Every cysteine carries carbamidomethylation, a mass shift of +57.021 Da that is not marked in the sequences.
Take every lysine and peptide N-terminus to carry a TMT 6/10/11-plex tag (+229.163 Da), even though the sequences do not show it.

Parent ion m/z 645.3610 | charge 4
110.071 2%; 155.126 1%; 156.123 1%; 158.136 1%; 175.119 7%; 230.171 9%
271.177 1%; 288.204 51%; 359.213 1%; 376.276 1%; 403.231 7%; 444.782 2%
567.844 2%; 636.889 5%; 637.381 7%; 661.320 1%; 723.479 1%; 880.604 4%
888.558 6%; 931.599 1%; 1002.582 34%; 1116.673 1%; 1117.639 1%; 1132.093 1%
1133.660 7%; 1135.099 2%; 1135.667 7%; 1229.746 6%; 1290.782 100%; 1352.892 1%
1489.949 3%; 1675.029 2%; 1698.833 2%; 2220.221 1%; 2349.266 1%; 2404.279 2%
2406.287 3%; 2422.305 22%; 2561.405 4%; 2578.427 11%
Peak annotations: 2578.427 [parent], 230.171 [intact tag], 880.604 [y3], 1489.949 [y6], 1698.833 [b11], 1675.029 [y8], 110.071 [immonium H], 359.213 [b1], 2220.221 [y13], 1352.892 [y5], 376.276 [y1], 661.320 [b4]
Best match: EACANENAHKDFKK, 0.90
Modifications: only the fixed ones; Molecular formula: C101[13C]16H188N26[15N]4O32S; Theoretical neutral mass: 2577.4145 Da; Mass error: +0.2 ppm; Explained intensity: 12%; Backbone bonds with an ion: 7 of 13; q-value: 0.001

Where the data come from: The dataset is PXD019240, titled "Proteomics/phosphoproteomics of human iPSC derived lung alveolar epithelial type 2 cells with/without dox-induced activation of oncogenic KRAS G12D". Biological source: Homo sapiens. The sample: strain: iPSC line with NKX2-1 GFP and SFTPC tdTomato reporters; material: iPSC-derived alveolar epithelial type 2 cells; genotype: doxycycline-inducible KRAS G12D in AAVS1; extract: whole proteome; tmt mix: doxycycline vs vehicle. Digestion enzyme: trypsin. Spectra from Q Exactive HF-X. Fragment peaks have been charge-reduced to 1+ wherever their charge could be determined.